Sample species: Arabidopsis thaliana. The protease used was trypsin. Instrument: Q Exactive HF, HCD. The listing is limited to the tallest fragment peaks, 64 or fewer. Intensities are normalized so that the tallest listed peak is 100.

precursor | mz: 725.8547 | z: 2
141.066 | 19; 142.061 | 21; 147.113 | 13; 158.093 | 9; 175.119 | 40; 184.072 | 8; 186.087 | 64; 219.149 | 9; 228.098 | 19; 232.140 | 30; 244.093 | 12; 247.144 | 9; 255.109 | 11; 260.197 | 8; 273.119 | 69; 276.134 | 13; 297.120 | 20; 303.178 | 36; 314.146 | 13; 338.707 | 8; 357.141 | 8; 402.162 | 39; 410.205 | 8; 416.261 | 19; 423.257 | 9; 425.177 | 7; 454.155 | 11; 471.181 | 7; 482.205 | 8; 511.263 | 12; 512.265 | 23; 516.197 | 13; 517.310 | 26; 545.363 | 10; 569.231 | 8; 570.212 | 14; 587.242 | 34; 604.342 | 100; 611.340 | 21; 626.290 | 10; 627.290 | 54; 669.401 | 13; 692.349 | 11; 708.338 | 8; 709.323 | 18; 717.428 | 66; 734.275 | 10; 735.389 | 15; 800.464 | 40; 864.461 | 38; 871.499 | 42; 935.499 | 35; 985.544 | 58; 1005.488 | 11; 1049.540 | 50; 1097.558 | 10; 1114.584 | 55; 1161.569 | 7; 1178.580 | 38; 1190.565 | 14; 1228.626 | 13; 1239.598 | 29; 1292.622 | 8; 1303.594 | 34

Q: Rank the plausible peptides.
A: {"(cam)-TNENAM(ox)ISTLAGR": "85%"}

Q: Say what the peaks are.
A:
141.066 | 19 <?>; 142.061 | 21 <?>; 147.113 | 13 <?>; 158.093 | 9 <y1-17>; 175.119 | 40 <y1>; 184.072 | 8 <?>; 186.087 | 64 <int(NA)>; 219.149 | 9 <?>; 228.098 | 19 <?>; 232.140 | 30 <y2>; 244.093 | 12 <int(NE)>; 247.144 | 9 <?>; 255.109 | 11 <b2-18>; 260.197 | 8 <?>; 273.119 | 69 <b2>; 276.134 | 13 <?>; 297.120 | 20 <?>; 303.178 | 36 <y3>; 314.146 | 13 <?>; 338.707 | 8 <?>; 357.141 | 8 <?>; 402.162 | 39 <b3>; 410.205 | 8 <?>; 416.261 | 19 <y4>; 423.257 | 9 <?>; 425.177 | 7 <?>; 454.155 | 11 <?>; 471.181 | 7 <?>; 482.205 | 8 <?>; 511.263 | 12 <?>; 512.265 | 23 <?>; 516.197 | 13 <?>; 517.310 | 26 <y5>; 545.363 | 10 <?>; 569.231 | 8 <b5-18>; 570.212 | 14 <b5-17>; 587.242 | 34 <b5>; 604.342 | 100 <y6>; 611.340 | 21 <?>; 626.290 | 10 <?>; 627.290 | 54 <?>; 669.401 | 13 <?>; 692.349 | 11 <?>; 708.338 | 8 <?>; 709.323 | 18 <?>; 717.428 | 66 <y7>; 734.275 | 10 <b6>; 735.389 | 15 <?>; 800.464 | 40 <y8-64>; 864.461 | 38 <y8>; 871.499 | 42 <y9-64>; 935.499 | 35 <y9>; 985.544 | 58 <y10-64>; 1005.488 | 11 <?>; 1049.540 | 50 <y10>; 1097.558 | 10 <?>; 1114.584 | 55 <y11-64>; 1161.569 | 7 <?>; 1178.580 | 38 <y11>; 1190.565 | 14 <?>; 1228.626 | 13 <y12-64>; 1239.598 | 29 <?>; 1292.622 | 8 <y12>; 1303.594 | 34 <?>